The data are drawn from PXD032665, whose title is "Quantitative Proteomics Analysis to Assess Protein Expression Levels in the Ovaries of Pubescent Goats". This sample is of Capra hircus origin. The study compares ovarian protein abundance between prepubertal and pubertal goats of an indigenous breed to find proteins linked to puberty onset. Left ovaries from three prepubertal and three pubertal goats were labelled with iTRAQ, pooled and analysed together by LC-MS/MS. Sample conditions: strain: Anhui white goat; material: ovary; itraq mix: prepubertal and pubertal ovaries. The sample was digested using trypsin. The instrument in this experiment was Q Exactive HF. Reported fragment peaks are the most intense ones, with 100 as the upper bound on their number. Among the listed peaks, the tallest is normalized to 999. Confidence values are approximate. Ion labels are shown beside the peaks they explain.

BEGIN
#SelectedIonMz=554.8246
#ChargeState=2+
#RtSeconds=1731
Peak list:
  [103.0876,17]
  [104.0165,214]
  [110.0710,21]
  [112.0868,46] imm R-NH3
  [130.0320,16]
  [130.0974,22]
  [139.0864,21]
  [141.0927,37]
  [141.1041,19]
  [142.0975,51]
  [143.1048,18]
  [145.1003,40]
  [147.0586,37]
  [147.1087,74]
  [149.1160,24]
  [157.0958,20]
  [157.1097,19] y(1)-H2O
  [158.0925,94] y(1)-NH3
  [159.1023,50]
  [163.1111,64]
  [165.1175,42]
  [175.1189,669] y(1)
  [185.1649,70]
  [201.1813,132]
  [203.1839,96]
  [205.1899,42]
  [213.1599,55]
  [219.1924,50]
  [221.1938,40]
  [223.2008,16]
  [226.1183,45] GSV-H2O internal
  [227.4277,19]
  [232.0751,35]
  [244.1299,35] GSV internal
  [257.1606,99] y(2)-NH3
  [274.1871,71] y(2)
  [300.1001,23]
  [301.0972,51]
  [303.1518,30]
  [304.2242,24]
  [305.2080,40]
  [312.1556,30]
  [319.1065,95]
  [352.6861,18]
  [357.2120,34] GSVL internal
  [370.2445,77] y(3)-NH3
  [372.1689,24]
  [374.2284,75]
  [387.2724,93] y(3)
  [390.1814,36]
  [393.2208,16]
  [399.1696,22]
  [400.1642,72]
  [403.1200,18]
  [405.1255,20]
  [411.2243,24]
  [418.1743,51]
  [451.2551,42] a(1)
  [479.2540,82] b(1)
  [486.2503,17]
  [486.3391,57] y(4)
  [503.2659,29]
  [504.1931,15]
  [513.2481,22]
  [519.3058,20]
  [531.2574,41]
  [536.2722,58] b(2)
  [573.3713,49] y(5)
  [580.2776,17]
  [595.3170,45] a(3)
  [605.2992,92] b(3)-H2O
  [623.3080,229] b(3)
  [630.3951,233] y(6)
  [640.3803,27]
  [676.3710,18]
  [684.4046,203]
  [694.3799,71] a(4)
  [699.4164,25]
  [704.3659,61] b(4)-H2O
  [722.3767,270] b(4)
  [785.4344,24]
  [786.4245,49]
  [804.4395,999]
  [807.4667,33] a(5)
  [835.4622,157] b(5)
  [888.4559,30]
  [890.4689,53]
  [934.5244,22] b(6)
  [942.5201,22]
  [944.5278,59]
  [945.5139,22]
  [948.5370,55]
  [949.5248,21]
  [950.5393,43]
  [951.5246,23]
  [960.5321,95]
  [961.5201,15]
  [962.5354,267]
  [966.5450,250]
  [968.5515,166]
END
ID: [iTRAQ8plex]-C[Propionamide]GSVLVR
Confidence in the match: probable
Elemental formula: C40[13C]7H85N14[15N]O13S
Calculated mass: 1107.6377 Da
Precursor error: -2.8 ppm
Intensity explained: 38%